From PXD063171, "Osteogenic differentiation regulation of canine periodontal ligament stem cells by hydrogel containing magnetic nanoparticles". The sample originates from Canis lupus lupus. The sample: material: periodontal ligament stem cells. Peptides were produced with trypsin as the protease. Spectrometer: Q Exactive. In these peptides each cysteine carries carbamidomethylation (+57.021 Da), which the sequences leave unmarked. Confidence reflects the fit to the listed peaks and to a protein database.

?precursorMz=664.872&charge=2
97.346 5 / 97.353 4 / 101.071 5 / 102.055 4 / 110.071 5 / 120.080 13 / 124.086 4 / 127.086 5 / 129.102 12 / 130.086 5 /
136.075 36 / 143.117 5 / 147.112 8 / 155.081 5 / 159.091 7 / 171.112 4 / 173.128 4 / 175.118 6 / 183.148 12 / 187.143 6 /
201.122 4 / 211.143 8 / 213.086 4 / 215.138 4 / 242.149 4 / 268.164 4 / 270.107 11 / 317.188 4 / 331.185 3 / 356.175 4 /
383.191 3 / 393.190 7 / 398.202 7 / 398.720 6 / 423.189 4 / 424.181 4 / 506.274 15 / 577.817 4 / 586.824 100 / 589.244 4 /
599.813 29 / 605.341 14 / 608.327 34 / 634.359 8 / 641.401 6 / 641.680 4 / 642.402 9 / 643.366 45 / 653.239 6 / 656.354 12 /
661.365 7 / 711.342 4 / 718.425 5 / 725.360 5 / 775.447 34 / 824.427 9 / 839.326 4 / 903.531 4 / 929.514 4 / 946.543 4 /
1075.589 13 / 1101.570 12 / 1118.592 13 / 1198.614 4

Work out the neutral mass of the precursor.
1327.729 Da, calculated as (m/z − 1.00728) × 2.

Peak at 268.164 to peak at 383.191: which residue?
They sit 115.027 apart, and that matches aspartate (D) (residue mass 115.027).

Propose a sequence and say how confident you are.
1) LPGDK(+43.01)GLVLMSR: 90%

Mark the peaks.
775.447: y7 | 608.327: y11^2 | 599.813: y11-NH3^2 | 506.274: y4 | 605.341: y5 | 1118.592: y10 | 183.148: a2 | 1101.570: y10-NH3 | 656.354: parent-NH3^2 | 270.107: int PGD | 211.143: b2 | 393.190: y3 | 175.118: y1 | 718.425: y6 | 946.543: y8 | 929.514: y8-NH3 | 577.817: b11^2 | 268.164: b3 | 1198.614: y11-NH3 | 383.191: b4

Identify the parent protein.
Calnexin (CANX, P24643), residues 115 to 126.

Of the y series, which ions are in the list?
y1, y3, y4, y5, y6, y7, y8, y10 and y11.

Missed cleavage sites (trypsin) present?
No missed cleavages.